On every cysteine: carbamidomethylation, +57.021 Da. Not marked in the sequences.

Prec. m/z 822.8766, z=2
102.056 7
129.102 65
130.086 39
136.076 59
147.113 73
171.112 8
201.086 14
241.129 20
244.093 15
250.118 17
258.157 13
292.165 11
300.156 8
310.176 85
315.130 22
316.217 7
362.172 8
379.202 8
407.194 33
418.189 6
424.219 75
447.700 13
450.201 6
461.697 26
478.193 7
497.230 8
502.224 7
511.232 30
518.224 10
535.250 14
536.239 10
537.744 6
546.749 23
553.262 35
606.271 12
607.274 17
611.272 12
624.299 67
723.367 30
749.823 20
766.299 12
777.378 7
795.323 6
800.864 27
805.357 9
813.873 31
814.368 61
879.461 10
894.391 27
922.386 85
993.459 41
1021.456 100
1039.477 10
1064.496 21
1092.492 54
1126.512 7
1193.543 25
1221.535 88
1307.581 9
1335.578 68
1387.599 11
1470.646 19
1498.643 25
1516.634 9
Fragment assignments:
mz,ion
147.113,y1 +K
310.176,y2 +Y
424.219,y3 +N
553.262,y4 +E
624.299,y5 +A
723.367,y6 +V
879.461,y8 +GV
1126.512,y10 +SC
1387.599,y12 +CT
258.157,b2 +TR
418.189,b3 +C
606.271,b5 +TS
766.299,b6 +C
922.386,b8 +GV
461.697,b8 2+
1021.456,b9 +V
511.232,b9 2+
1092.492,b10 +A
546.749,b10 2+
1221.535,b11 +E
611.272,b11 2+
1335.578,b12 +N
1498.643,b13 +Y
749.823,b13 2+
129.102,y1-H2O
130.086,y1-NH3
292.165,y2-H2O
407.194,y3-NH3
535.250,y4-H2O
536.239,y4-NH3
607.274,y5-NH3
241.129,b2-NH3
502.224,b9-H2O 2+
537.744,b10-H2O 2+
894.391,a8
993.459,a9
1064.496,a10
1193.543,a11
1307.581,a12
1470.646,a13
813.873,precursor-H2O 2+
814.368,precursor-NH3 2+
171.112,internal-VA
201.086,internal-AE
244.093,internal-EN
300.156,internal-VAE
315.130,internal-AEN
478.193,internal-AENY
102.056,imm E
136.076,imm Y
Suggested sequence: TRCTSCGVVAENYK - 0.99
Modifications: only the fixed ones; Molecular formula: C66H109N21O24S2; Monoisotopic mass: 1643.7396 Da; Precursor mass error: -0.6 ppm; Intensity explained: 92%; Backbone bonds with an ion: 11 of 13; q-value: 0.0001; Protein: NAD-dependent protein deacylase sirtuin-5, mitochondrial (SIRT5, Q9NXA8); Organism: Homo sapiens; Precursor neutral mass: 1643.739 Da; Residues the ladder does not order: T1-R2, G7-V8

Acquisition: The sample comes from Homo sapiens. The sample: material: brain; extract: sarkosyl-insoluble fraction; method: label-free LC-MS/MS, Q Exactive Plus. Protein cleavage by trypsin. The spectra were recorded with HCD fragmentation.